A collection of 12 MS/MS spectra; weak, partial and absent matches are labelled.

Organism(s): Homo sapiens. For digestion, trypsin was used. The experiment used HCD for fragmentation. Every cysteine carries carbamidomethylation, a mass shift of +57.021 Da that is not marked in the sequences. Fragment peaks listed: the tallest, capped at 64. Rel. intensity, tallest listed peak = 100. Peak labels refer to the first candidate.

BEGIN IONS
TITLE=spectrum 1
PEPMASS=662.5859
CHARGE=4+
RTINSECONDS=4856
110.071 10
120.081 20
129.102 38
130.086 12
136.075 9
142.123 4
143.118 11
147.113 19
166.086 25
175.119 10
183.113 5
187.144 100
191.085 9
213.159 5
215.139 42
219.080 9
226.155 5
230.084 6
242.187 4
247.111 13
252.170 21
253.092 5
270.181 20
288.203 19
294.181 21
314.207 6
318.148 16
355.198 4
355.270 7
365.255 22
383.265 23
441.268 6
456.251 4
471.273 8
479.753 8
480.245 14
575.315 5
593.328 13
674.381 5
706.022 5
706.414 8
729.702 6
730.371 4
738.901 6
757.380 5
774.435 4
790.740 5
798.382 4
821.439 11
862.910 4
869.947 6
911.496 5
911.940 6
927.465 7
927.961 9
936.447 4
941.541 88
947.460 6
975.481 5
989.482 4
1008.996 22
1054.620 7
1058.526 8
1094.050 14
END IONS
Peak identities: 147.113 is y1+, 294.181 is y2+, 480.245 is y4+, 593.328 is y5+, 706.414 is y6+, 821.439 is y7+, 479.753 is y8++, 738.901 is y12++, 869.947 is y14++, 927.465 is y15++, 1008.996 is y16++, 1058.526 is y17++, 706.022 is y17+++, 1094.050 is y18++, 729.702 is y18+++, 215.139 is b2+, 314.207 is b3+, 129.102 is y1-H2O+, 130.086 is y1-NH3+, 575.315 is y5-H2O+, 187.144 is a2+, 191.085 is M(+15.99)A-CO internal, 213.159 is LV internal, 219.080 is M(+15.99)A internal, 247.111 is VM(+15.99) internal, 253.092 is HD internal, 318.148 is VM(+15.99)A internal, 110.071 is imm H, 120.081 is imm F, 136.075 is imm Y, 927.961 is y15++ iso1
Sequence: TLVM(+15.99)AVYDFDRFSKHDIIGEFK
Conf.: 0.99

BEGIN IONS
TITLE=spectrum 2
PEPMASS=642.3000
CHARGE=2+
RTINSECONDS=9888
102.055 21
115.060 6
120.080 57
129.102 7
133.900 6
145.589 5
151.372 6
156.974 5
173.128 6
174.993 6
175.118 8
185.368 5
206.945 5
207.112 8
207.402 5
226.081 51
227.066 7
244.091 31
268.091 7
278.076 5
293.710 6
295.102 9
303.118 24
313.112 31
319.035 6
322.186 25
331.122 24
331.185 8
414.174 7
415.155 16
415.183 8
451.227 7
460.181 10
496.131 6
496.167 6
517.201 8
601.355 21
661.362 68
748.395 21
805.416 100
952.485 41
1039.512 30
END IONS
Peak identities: 175.118 is y1+, 322.186 is y2+, 451.227 is y3+, 661.362 is y5+, 331.185 is y5++, 748.395 is y6+, 805.416 is y7+, 952.485 is y8+, 1039.512 is y9+, 244.091 is b2+, 331.122 is b3+, 226.081 is b2-H2O+, 227.066 is b2-NH3+, 313.112 is b3-H2O+, 460.181 is b4-H2O+, 517.201 is b5-H2O+, 102.055 is a1+, 120.080 is imm F
Sequence: ENSFGSPLEFR at M+1
Conf.: 0.90

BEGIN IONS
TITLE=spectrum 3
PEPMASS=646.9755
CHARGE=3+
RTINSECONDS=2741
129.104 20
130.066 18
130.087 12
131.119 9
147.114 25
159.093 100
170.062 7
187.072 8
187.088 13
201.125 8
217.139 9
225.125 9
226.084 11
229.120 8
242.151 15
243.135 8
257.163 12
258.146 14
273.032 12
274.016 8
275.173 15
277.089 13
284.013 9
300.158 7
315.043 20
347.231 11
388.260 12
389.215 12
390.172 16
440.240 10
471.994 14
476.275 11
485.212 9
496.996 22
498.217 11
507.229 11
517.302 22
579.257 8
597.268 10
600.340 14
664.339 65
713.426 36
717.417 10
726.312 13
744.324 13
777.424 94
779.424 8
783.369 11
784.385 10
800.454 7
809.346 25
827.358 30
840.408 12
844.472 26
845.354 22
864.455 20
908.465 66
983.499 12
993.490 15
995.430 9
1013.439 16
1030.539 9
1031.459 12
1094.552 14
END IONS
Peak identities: 147.114 is y1+, 275.173 is y2+, 388.260 is y3+, 517.302 is y4+, 664.339 is y5+, 777.424 is y6+, 389.215 is y6++, 908.465 is y7+, 1094.552 is y8+, 744.324 is b6+, 1031.459 is b8+, 129.104 is y1-H2O+, 130.087 is y1-NH3+, 257.163 is y2-H2O+, 258.146 is y2-NH3+, 600.340 is y5-CH4SO+, 713.426 is y6-CH4SO+, 844.472 is y7-CH4SO+, 226.084 is b2-H2O+, 597.268 is b5-H2O+, 726.312 is b6-H2O+, 827.358 is b7-H2O+, 1013.439 is b8-H2O+, 507.229 is b8-H2O++, 225.125 is EL-H2O internal, 242.151 is LQ internal, 243.135 is EL internal, 277.089 is M(+15.99)E internal, 390.172 is LM(+15.99)E internal, 159.093 is imm W
Sequence: ENDKQETWMLM(+15.99)ELQK
Conf.: 0.99
Further peaks fit a co-eluting peptide: ADLEM(+15.99)QIESLK (2+), giving 187.072 is b2+, 300.158 is b3+, 347.231 is y3+, 476.275 is y4+, 717.417 is y6+, 864.455 is y7+

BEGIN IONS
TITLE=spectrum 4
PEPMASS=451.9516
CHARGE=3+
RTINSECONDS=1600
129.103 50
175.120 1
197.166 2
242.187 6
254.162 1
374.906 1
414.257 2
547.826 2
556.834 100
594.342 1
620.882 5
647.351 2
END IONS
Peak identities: 175.120 is y1+, 647.351 is y7+, 556.834 is y11++, 620.882 is y12++, 414.257 is y12+++, 242.187 is b2+, 547.826 is y11-H2O++, 254.162 is PR internal
Sequence: IKPRIVGGTASVR
Conf.: 0.90

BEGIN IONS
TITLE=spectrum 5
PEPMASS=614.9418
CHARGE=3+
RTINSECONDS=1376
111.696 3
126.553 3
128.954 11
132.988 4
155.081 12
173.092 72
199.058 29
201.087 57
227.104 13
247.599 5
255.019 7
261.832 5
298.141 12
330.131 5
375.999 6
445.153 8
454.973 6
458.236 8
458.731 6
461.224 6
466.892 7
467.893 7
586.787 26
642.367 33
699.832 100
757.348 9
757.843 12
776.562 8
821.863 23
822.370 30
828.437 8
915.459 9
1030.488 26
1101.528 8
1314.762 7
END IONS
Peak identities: 642.367 is y5+, 828.437 is y7+, 915.459 is y8+, 458.236 is y8++, 1030.488 is y9+, 1101.528 is y10+, 586.787 is y11++, 699.832 is y13++, 757.348 is y14++, 821.863 is y15++, 201.087 is b2+, 330.131 is b3+, 445.153 is b4+, 173.092 is a2+, 227.104 is PE internal, 298.141 is PEA internal, 757.843 is y14++ iso1, 822.370 is y15++ iso1
Sequence: AEEDPEAADSGEPQNKR
Conf.: 0.99

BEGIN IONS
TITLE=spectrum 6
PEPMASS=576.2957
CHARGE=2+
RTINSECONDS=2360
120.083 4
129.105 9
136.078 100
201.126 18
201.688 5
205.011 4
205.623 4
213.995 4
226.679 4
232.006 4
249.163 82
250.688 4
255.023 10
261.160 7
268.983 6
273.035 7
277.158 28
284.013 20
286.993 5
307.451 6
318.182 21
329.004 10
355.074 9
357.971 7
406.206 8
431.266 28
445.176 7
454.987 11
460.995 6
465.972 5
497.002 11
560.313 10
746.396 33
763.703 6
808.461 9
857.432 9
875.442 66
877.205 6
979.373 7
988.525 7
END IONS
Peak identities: 261.160 is y2+, 318.182 is y3+, 431.266 is y4+, 560.313 is y5+, 746.396 is y6+, 875.442 is y7+, 988.525 is y8+, 277.158 is b2+, 406.206 is b3+, 129.105 is y1-H2O+, 857.432 is y7-H2O+, 249.163 is a2+, 445.176 is Q(+0.98)WE internal, 136.078 is imm Y
Sequence: YLQ(+0.98)WEIGNK
Conf.: 0.99

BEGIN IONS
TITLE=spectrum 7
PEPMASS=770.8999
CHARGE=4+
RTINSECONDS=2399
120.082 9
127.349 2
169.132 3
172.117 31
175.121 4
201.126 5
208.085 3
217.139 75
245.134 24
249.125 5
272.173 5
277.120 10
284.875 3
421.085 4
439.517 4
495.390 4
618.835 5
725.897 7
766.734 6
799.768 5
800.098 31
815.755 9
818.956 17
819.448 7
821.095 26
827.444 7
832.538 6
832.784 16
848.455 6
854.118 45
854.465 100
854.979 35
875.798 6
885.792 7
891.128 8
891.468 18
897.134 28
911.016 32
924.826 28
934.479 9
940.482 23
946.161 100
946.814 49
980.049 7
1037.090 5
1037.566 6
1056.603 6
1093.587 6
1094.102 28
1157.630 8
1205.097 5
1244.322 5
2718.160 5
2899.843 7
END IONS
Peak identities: 175.121 is y1+, 618.835 is y11++, 725.897 is y13++, 818.956 is y15++, 854.465 is y16++, 911.016 is y17++, 1093.587 is y20++, 1157.630 is y21++, 821.095 is y22+++, 854.118 is y23+++, 897.134 is y24+++, 946.161 is y25+++, 245.134 is b2+, 217.139 is a2+, 201.126 is VT internal, 249.125 is FE-CO internal, 277.120 is FE internal, 120.082 is imm F
Sequence: MIFEVM(+15.99)QNNHIASVTLYGPPRPGSHLR
Conf.: 0.90

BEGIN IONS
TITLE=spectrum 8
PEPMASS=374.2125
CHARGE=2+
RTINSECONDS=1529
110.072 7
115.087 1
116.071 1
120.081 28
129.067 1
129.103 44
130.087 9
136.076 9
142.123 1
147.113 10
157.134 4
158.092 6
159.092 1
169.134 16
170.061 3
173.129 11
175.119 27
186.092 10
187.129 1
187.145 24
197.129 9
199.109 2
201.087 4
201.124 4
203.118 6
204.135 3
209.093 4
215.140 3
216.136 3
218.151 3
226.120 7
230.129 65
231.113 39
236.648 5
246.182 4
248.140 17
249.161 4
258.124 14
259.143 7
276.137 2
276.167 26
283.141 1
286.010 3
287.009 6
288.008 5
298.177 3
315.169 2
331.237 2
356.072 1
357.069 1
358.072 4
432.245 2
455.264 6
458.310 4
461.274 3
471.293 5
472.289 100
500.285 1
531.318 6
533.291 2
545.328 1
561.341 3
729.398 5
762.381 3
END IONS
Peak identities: 175.119 is y1+, 276.167 is y2+, 472.289 is y4+, 236.648 is y4++, 276.137 is b2+, 158.092 is y1-NH3+, 259.143 is y2-NH3+, 455.264 is y4-NH3+, 258.124 is b2-H2O+, 248.140 is a2+, 298.177 is PVT internal, 120.081 is imm F
Sequence: QFPVTR
Conf.: 0.65

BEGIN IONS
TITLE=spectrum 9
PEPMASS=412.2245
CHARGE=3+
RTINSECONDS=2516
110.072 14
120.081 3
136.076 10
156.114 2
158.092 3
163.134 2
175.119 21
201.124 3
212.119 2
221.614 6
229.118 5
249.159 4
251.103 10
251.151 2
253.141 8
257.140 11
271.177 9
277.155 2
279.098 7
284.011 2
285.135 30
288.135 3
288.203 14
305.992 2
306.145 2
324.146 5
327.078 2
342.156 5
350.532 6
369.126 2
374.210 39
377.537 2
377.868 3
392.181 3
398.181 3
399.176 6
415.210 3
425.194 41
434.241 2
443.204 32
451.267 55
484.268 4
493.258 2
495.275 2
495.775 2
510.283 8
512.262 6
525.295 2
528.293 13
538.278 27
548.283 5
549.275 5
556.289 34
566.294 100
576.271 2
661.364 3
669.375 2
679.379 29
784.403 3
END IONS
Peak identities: 175.119 is y1+, 288.203 is y2+, 451.267 is y3+, 566.294 is y4+, 679.379 is y5+, 285.135 is b2+, 342.156 is b3+, 443.204 is b4+, 556.289 is b5+, 669.375 is b6+, 784.403 is b7+, 158.092 is y1-NH3+, 271.177 is y2-NH3+, 434.241 is y3-NH3+, 548.283 is y4-H2O+, 324.146 is b3-H2O+, 425.194 is b4-H2O+, 538.278 is b5-H2O+, 257.140 is a2+, 415.210 is a4+, 528.293 is a5+, 201.124 is LN(+0.98)-CO internal, 229.118 is LN(+0.98) internal, 249.159 is YL-CO internal, 251.103 is N(+0.98)Y-CO internal, 277.155 is YL internal, 279.098 is N(+0.98)Y internal, 288.135 is FGT-H2O internal, 306.145 is FGT internal, 392.181 is LN(+0.98)Y internal, 110.072 is imm H, 120.081 is imm F, 136.076 is imm Y
Sequence: HFGTILN(+0.98)YLR
Conf.: 0.99

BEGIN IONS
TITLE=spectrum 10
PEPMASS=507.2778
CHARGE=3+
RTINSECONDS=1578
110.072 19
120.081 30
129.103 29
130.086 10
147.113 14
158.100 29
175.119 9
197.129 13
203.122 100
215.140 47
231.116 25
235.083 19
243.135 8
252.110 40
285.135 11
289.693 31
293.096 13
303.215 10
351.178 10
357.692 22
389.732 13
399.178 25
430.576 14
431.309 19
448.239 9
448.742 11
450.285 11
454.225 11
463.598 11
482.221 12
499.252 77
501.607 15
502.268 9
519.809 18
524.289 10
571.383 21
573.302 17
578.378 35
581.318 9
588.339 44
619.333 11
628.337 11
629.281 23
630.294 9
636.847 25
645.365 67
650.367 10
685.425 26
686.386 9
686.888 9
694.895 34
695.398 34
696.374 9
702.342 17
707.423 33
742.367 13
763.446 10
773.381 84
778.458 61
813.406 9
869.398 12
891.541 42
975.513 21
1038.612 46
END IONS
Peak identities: 147.113 is y1+, 303.215 is y2+, 431.309 is y3+, 578.378 is y4+, 289.693 is y4++, 707.423 is y5+, 778.458 is y6+, 389.732 is y6++, 891.541 is y7+, 1038.612 is y8+, 519.809 is y8++, 588.339 is y9++, 645.365 is y10++, 430.576 is y10+++, 694.895 is y11++, 463.598 is y11+++, 231.116 is b2+, 482.221 is b4+, 629.281 is b5+, 742.367 is b6+, 813.406 is b7+, 129.103 is y1-H2O+, 130.086 is y1-NH3+, 636.847 is y10-NH3++, 686.386 is y11-NH3++, 203.122 is a2+, 454.225 is a4+, 501.607 is p-NH3+++, 252.110 is NH internal, 285.135 is HF internal, 351.178 is VNH internal, 399.178 is NHF internal, 110.072 is imm H, 120.081 is imm F, 686.888 is y11-NH3++ iso1, 695.398 is y11++ iso1
Sequence: MVNHFIAEFKRK
Conf.: 0.99

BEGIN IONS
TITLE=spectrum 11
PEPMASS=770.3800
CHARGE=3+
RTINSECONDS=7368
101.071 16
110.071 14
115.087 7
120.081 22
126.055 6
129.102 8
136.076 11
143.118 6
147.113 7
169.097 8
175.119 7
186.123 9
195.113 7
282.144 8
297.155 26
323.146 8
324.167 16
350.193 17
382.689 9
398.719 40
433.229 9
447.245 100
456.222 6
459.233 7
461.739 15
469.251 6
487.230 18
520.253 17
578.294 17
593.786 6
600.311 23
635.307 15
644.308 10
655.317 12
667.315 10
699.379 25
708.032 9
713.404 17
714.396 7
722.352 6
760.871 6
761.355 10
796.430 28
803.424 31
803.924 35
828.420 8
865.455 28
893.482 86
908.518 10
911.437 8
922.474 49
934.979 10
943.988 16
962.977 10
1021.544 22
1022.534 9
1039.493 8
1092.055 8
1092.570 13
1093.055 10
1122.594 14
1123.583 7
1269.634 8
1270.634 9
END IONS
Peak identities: 147.113 is y1+, 469.251 is y5+, 655.317 is y7+, 865.455 is y9+, 433.229 is y9++, 922.474 is y10+, 461.739 is y10++, 1021.544 is y11+, 1122.594 is y12+, 323.146 is b3+, 667.315 is b7+, 382.689 is b8++, 911.437 is b9+, 456.222 is b9++, 1039.493 is b10+, 520.253 is b10++, 593.786 is b11++, 644.308 is b12++, 722.352 is b14++, 129.102 is y1-H2O+, 635.307 is b12-H2O++, 101.071 is imm Q, 110.071 is imm H, 120.081 is imm F
Sequence: GQHVTGSPFQFTVGPLGEGGAHK at M+1
Conf.: 0.90

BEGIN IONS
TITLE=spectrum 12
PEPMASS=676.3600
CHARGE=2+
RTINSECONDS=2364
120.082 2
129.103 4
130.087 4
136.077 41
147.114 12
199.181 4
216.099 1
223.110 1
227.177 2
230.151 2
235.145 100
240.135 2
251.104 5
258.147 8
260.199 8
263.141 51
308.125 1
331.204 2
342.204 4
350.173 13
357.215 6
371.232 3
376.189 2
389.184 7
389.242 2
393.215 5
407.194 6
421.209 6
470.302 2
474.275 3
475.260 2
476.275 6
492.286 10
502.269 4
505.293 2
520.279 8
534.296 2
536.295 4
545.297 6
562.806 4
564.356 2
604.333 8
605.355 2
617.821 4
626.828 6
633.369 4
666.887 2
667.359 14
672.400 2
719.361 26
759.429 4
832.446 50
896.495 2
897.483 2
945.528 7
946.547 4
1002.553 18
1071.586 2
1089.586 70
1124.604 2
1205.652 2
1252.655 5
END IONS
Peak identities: 147.114 is y1+, 260.199 is y2+, 389.242 is y3+, 476.275 is y4+, 604.333 is y5+, 719.361 is y6+, 832.446 is y7+, 945.528 is y8+, 1002.553 is y9+, 1089.586 is y10+, 545.297 is y10++, 1252.655 is y11+, 626.828 is y11++, 263.141 is b2+, 350.173 is b3+, 407.194 is b4+, 520.279 is b5+, 633.369 is b6+, 129.103 is y1-H2O+, 130.087 is y1-NH3+, 371.232 is y3-H2O+, 536.295 is y10-H2O++, 617.821 is y11-H2O++, 389.184 is b4-H2O+, 502.269 is b5-H2O+, 235.145 is a2+, 492.286 is a5+, 667.359 is p-H2O++, 199.181 is IL-CO internal, 216.099 is QS internal, 223.110 is YS-CO internal, 227.177 is IL internal, 240.135 is SGI-H2O internal, 251.104 is YS internal, 258.147 is SGI internal, 308.125 is YSG internal, 342.204 is ILN(+0.98) internal, 421.209 is YSGI internal, 136.077 is imm Y
Sequence: VYSGILN(+0.98)QSEIK
Conf.: 0.98